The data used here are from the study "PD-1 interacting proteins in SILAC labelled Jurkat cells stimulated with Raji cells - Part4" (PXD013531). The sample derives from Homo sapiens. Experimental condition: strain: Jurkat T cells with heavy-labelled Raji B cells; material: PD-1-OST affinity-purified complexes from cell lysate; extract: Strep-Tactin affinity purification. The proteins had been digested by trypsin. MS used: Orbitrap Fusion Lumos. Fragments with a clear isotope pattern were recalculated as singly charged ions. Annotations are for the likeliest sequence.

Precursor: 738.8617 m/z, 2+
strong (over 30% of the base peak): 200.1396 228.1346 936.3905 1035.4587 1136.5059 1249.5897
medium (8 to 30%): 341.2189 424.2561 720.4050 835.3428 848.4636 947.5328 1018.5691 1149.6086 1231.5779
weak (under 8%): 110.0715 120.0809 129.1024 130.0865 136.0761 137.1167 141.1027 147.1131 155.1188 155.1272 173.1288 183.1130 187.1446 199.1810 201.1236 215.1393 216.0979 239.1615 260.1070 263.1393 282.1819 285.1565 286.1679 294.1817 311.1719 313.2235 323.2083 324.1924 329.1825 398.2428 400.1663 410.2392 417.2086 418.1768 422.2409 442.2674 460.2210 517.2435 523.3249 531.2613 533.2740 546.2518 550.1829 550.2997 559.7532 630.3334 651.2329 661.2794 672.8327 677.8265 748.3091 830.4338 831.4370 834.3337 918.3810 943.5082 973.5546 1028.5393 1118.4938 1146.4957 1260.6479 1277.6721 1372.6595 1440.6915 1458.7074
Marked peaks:
- 155.13: y1
- 286.17: y2
- 417.21: y3
- 546.25: y4
- 661.28: y5
- 748.31: y6
- 835.34: y7
- 418.18: y7++
- 936.39: y8
- 1035.46: y9
- 1136.51: y10
- 1249.59: y11
- 228.13: b2
- 341.22: b3
- 442.27: b4
- 137.12: y1-H2O
- 918.38: y8-H2O
- 1118.49: y10-H2O
- 559.75: y10-H2O++
- 1231.58: y11-H2O
- 672.83: y12-H2O++
- 323.21: b3-H2O
- 324.19: b3-NH3
- 424.26: b4-H2O
- 523.32: b5-H2O
- 200.14: a2
- 313.22: a3
- 173.13: internal-TV-CO
- 183.11: internal-TV-H2O
- 187.14: internal-LT-CO
- 201.12: internal-TV
- 215.14: internal-LT
Interpretation: NLLTVTSSDEMMK(+8.01)
Assignment confidence: 99%
PTMs: a heavy SILAC label on K13 | Calculated monoisotopic mass: 1475.7091 Da | Precursor mass error: -0.2 ppm | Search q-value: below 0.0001 | Source protein: DNA-dependent protein kinase catalytic subunit (PRKDC, P78527) | Taxon: Homo sapiens | Precursor neutral mass: 1475.709 Da | Order not shown by the fragments: N1-L2